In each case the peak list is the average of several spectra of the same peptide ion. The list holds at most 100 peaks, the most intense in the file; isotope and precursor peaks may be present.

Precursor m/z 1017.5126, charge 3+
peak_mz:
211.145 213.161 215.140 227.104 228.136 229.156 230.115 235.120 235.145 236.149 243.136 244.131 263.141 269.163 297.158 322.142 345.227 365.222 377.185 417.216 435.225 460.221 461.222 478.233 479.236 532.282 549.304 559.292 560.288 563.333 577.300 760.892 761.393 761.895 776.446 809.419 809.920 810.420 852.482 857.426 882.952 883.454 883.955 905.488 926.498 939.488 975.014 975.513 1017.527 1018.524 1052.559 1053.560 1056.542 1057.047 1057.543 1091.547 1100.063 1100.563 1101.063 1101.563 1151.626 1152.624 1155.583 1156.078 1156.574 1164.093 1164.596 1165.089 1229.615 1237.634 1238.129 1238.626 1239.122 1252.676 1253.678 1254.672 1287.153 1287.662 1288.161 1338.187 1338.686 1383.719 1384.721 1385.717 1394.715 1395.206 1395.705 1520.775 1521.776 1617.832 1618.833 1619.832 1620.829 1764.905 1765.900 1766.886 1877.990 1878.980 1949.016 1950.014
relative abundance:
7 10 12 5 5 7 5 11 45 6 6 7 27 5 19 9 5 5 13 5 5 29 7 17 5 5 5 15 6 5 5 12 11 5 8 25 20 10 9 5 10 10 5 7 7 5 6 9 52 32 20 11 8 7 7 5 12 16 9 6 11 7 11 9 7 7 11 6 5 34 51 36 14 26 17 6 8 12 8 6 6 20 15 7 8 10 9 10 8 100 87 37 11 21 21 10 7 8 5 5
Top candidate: YVNTVFQSYALFPHMTVFENVAFGLR
Reliability: high
Mods: none
Elemental formula: C145H208N34O37S
Theoretical neutral mass: 3049.5160 Da
Intensity explained: 85%
Protein: Spermidine/putrescine import ATP-binding protein PotA (potA, P69874)
Residues whose order the peaks leave open: Y1-V2, N20-V21, A22-F23, G24-R26
Fragment ions:
| m/z | ion |
|---|---|
| 1617.83 | y(14) |
| 1618.83 | y(14) isotope |
| 1017.53 | parent(3+) |
| 1238.13 | y(21)(2+) isotope |
| 235.15 | a(2) |
| 1619.83 | y(14) 2nd isotope |
| 1238.63 | y(21)(2+) 2nd isotope |
| 1237.63 | y(21)(2+) |
| 460.22 | b(4)-H2O |
| 263.14 | b(2) |
| 1252.68 | y(11) |
| 809.42 | y(14)(2+) |
| 1765.90 | y(15) isotope |
| 1764.91 | y(15) |
| 1383.72 | y(12) |
| 1052.56 | y(9) |
| 809.92 | y(14)(2+) isotope |
| 478.23 | b(4) |
| 1253.68 | y(11) isotope |
| 1100.56 | y(19)(2+) isotope |
| 559.29 | b(5)-H2O |
| 1384.72 | y(12) isotope |
| 1239.12 | y(21)(2+) 3rd isotope |
| 377.19 | b(3) |
| 1100.06 | y(19)(2+) |
| 760.89 | y(13)(2+) |
| 1287.66 | y(22)(2+) isotope |
| 761.39 | y(13)(2+) isotope |
| 1053.56 | y(9) isotope |
| 1164.60 | y(20)(2+) isotope |
| 235.12 | int(PH) |
| 1620.83 | y(14) 3rd isotope |
| 1151.63 | y(10) |
| 883.45 | y(15)(2+) isotope |
| 810.42 | y(14)(2+) 2nd isotope |
| 1766.89 | y(15) 2nd isotope |
| 1520.78 | y(13) |
| 1395.21 | y(24)(2+) isotope |
| 882.95 | y(15)(2+) |
| 1101.06 | y(19)(2+) 2nd isotope |
| 1395.71 | y(24)(2+) 2nd isotope |
| 975.51 | y(17)(2+) isotope |
| 322.14 | int(SYA) |
| 1287.15 | y(22)(2+) |
| 1521.78 | y(13) isotope |
| 1394.72 | y(24)(2+) |
| 1288.16 | y(22)(2+) 2nd isotope |
| 1878.98 | y(16) isotope |
| 776.45 | y(7) |
| 1056.54 | y(18)(2+) |
| 905.49 | y(8) |
| 1877.99 | y(16) |
| 1385.72 | y(12) 2nd isotope |
| 1057.05 | y(18)(2+) isotope |
| 461.22 | b(4)-H2O isotope |
| 1152.62 | y(10) isotope |
| 1164.09 | y(20)(2+) |
| 1057.54 | y(18)(2+) 2nd isotope |
| 1254.67 | y(11) 2nd isotope |
| 975.01 | y(17)(2+) |
| 1101.56 | y(19)(2+) 3rd isotope |
| 560.29 | b(5)-H2O isotope |
| 1165.09 | y(20)(2+) 2nd isotope |
| 236.15 | a(2) isotope |
| 563.33 | y(5) |
| 1950.01 | y(17) isotope |
| 883.96 | y(15)(2+) 2nd isotope |
| 577.30 | b(5) |
| 435.23 | int(SYAL) |
| 479.24 | int(MTVF) |
| 549.30 | a(5) |
| 1949.02 | y(17) |
| 1091.55 | y(19)-NH3(2+) |
| 761.90 | y(13)(2+) 2nd isotope |
| 345.23 | y(3) |

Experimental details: The sample was obtained from Escherichia coli. Frag. method: HCD.